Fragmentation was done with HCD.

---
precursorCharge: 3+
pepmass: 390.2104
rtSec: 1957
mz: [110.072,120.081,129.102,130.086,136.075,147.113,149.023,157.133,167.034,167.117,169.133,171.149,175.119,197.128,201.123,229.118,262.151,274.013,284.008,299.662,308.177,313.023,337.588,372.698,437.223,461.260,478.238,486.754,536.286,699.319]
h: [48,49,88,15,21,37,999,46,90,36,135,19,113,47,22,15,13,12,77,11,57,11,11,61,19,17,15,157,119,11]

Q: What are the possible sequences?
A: PVVEEHFRR
Confidence: near certain

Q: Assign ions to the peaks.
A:
110.072: imm. H
120.081: imm. F
169.133: a_2
175.119: y_1
197.128: b_2
299.662: y_4-NH3++
308.177: y_4++
372.698: y_5++
437.223: y_6++
461.260: y_3-NH3
478.238: y_7-NH3++
486.754: y_7++
536.286: y_8++

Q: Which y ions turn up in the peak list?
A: y1, y4, y5, y6, y7 and y8.

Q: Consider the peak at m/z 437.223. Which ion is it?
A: m/z 437.223 = y_6++; the last 6 residues (EEHFRR), charge 2+.

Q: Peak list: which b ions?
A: b2.

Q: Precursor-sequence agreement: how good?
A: Against the calculated m/z of 390.2122, the error is -4.7 ppm.